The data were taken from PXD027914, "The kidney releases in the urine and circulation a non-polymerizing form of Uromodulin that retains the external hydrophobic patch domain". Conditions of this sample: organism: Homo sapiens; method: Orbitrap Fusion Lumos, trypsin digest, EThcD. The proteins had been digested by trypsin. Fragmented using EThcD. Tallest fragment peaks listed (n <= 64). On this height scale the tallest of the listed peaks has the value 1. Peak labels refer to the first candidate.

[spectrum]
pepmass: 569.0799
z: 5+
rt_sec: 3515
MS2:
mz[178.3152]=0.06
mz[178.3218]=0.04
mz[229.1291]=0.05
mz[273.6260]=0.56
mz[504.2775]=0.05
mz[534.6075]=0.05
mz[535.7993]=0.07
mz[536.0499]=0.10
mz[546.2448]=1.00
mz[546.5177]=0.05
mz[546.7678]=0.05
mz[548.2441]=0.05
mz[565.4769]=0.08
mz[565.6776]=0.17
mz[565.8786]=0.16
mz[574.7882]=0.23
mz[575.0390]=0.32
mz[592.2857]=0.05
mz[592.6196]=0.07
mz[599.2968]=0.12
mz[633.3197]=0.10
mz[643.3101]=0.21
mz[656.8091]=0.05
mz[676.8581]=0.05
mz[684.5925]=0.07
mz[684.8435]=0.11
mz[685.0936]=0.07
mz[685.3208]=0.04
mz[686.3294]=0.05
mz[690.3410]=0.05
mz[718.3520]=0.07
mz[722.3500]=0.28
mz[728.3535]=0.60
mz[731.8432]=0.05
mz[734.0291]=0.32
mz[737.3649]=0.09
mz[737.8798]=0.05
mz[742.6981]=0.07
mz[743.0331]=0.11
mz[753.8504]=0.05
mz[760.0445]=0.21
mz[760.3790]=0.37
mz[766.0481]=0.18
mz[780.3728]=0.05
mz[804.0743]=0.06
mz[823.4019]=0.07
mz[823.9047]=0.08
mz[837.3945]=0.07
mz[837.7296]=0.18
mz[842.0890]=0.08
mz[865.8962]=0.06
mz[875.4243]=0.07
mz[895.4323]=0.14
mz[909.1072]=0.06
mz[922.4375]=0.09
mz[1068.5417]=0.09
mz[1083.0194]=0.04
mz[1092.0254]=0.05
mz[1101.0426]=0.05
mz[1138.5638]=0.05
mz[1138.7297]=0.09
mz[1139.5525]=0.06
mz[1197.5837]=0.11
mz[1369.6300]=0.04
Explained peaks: 546.2448 (y4); 728.3535 (b21^3); 273.6260 (y4^2); 760.3790 (y6); 734.0291 (c21^3); 643.3101 (z5); 837.7296 (z23^3 isotope); 766.0481 (b22^3); 565.6776 (precursor-17^5); 565.8786 (precursor-17^5 isotope); 895.4323 (c25^3); 599.2968 (c11^2); 743.0331 (y20^3 isotope); 1197.5837 (c11); 633.3197 (c6); 1068.5417 (c10); 922.4375 (c17^2); 842.0890 (c24^3); 823.9047 (z15^2 isotope); 565.4769 (precursor-18^5); 592.6196 (z16^3 isotope); 823.4019 (z15^2); 837.3945 (z23^3); 742.6981 (y20^3); 718.3520 (z19^3); 865.8962 (c16^2); 804.0743 (c23^3); 676.8581 (y12^2); 592.2857 (z16^3); 780.3728 (z21^3); 1092.0254 (b21^2); 753.8504 (c14^2); 504.2775 (c5); 656.8091 (c12^2); 690.3410 (c7); 685.3208 (c13^2); 1369.6300 (c13); 1083.0194 (b21-18^2)
Candidate: TTLNGEGLQHEDGHSHILAATIPNC(+57.02)R
How sure: tentative
Close rivals: TTLNGEGLQHEDGHSHLLAATIPNC(+57.02)R - tentative